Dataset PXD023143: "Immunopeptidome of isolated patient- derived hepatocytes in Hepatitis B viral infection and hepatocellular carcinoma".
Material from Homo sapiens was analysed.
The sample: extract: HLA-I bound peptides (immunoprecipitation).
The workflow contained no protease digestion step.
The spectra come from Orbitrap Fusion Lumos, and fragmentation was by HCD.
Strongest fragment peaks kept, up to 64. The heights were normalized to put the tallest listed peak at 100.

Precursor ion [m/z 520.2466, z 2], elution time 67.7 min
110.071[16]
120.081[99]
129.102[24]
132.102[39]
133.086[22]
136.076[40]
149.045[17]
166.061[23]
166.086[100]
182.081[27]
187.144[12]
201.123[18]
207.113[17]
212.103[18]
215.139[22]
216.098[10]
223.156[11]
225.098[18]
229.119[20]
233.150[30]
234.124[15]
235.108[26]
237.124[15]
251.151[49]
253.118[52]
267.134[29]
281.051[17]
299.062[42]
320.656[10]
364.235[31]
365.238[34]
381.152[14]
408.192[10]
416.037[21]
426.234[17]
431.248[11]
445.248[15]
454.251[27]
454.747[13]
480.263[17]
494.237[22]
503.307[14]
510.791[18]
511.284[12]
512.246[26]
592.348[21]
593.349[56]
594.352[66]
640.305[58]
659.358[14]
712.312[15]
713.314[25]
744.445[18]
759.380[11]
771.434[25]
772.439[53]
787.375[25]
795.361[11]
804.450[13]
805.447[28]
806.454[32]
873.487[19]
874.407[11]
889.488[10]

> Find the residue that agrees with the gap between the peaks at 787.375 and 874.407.
The gap is 87.032, which matches serine (S), residue mass 87.032.

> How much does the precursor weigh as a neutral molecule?
With 1.00728 as the proton mass, (m/z − 1.00728) × 2 = 1038.479 Da.

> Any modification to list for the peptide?
None.

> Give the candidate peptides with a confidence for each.
SHSSIQFSF
ID confidence: firm, 99%

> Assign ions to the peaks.
110.071 = imm. H; 120.081 = imm. F; 166.086 = y1+; 225.098 = b2+; 235.108 = y2-H2O+; 253.118 = y2+; 320.656 = b6++; 381.152 = b4-H2O+; 494.237 = b5-H2O+; 512.246 = b5+; 640.305 = b6+; 759.380 = a7+; 787.375 = b7+; 874.407 = b8+

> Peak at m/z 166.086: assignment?
Peak at m/z 166.086, assigned y1+: the last residue (F), charge 1+.

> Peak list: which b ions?
b2, b5, b6, b7 and b8.

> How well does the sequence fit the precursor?
Taking 520.2458 as the calculated m/z, the error equals +1.5 ppm.

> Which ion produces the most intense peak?
Ion: y1+. m/z: 166.086. Corresponds to the last residue (F), charge 1+.